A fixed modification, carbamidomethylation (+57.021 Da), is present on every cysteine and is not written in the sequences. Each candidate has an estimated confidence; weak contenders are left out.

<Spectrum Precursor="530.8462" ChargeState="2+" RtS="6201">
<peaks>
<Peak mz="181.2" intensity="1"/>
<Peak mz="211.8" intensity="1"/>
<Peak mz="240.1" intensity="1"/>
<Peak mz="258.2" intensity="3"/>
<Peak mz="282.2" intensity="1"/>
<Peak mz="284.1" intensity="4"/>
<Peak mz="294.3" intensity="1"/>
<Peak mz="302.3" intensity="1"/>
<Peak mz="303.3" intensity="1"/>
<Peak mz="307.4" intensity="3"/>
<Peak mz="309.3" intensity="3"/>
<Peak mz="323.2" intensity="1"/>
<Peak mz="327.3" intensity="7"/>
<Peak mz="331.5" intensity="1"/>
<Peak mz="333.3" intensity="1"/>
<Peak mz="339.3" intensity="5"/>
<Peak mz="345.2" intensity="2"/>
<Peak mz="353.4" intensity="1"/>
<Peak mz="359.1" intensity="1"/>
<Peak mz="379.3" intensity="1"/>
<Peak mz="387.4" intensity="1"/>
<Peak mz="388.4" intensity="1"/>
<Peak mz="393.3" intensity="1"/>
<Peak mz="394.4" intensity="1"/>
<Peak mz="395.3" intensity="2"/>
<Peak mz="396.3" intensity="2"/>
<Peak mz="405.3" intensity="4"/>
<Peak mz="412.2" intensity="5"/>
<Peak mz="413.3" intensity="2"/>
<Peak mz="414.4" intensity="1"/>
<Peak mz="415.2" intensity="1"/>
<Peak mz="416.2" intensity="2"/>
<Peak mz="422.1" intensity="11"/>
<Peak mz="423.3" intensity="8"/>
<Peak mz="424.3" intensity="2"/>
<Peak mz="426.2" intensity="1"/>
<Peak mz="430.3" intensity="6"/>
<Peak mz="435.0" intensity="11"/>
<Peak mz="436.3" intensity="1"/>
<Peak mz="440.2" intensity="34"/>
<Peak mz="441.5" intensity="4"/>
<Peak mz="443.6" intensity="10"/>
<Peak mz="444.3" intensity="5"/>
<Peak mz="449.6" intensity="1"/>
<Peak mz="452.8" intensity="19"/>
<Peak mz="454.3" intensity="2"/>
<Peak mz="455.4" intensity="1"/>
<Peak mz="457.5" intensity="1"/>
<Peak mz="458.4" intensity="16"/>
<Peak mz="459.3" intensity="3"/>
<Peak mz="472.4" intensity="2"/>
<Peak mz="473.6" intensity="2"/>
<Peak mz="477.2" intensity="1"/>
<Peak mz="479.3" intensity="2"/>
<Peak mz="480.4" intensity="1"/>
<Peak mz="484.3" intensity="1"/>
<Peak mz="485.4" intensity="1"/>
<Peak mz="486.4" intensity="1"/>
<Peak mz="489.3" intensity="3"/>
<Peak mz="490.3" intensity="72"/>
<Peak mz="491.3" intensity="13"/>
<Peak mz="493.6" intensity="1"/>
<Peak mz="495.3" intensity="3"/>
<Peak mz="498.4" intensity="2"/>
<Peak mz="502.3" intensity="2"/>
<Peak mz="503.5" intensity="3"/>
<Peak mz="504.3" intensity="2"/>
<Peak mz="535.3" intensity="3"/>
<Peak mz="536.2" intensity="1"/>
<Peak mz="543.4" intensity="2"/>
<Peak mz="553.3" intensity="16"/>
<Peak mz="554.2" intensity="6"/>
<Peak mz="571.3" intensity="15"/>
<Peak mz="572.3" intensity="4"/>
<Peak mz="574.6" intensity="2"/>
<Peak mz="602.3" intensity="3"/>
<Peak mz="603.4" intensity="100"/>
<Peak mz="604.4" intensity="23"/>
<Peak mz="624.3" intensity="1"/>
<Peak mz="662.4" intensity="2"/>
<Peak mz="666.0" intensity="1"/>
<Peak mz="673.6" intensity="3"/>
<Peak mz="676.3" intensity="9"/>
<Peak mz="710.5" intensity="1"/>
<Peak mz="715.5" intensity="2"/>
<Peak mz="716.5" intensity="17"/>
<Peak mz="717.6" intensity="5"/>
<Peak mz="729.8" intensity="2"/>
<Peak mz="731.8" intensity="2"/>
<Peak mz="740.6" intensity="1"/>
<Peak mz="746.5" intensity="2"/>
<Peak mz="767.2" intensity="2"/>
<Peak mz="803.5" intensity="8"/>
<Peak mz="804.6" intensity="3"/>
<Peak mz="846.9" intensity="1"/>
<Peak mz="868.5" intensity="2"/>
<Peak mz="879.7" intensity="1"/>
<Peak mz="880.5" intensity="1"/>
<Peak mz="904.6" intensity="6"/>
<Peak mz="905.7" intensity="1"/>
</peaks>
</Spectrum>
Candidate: GVTSILPVLR(+6.02) - near certain, 99%
Calculated monoisotopic mass: 1059.6748 Da
Error: +2.9 ppm
Explained intensity: 66%
Cleavages seen: 5 of 9
From protein: Stalled ribosome sensor GCN1 (GCN1, Q92616)
Protein positions: 2260-2269
Neutral mass: 1059.678 Da
Order not fixed by the main ion series: G1-V2, P7-R10
Interpreted peaks: {"y5+": 603.4, "y4+": 490.3, "b5-H2O+": 440.2, "y5+ 13C": 604.4, "y8++": 452.8, "y6+": 716.5, "b5+": 458.4, "b6-H2O+": 553.3, "b6+": 571.3, "y4+ 13C": 491.3, "y7+": 803.5, "b6-H2O+ 13C": 554.2, "y8+": 904.6, "a5+": 430.3, "y6+ 13C": 717.6, "b6+ 13C": 572.3, "y7+ 13C": 804.6, "b5+ 13C": 459.3, "b3+": 258.2, "a6+": 543.4, "y4-H2O+": 472.4, "y8+ 13C": 905.7}

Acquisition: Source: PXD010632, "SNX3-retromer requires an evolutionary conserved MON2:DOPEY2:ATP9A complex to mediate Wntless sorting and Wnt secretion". Species sampled: Homo sapiens. Experimental condition: strain: RPE-1; material: cell lysate; extract: GFP nanotrap immunoprecipitation; silac channels: GFP (light), GFP-SNX3 (medium), GFP-SNX12 (heavy). Peptides were generated by digestion with trypsin. Fragmentation was carried out by CID, with LTQ Orbitrap Velos as the instrument. Low-resolution MS/MS; allow 0.5 m/z on fragment masses.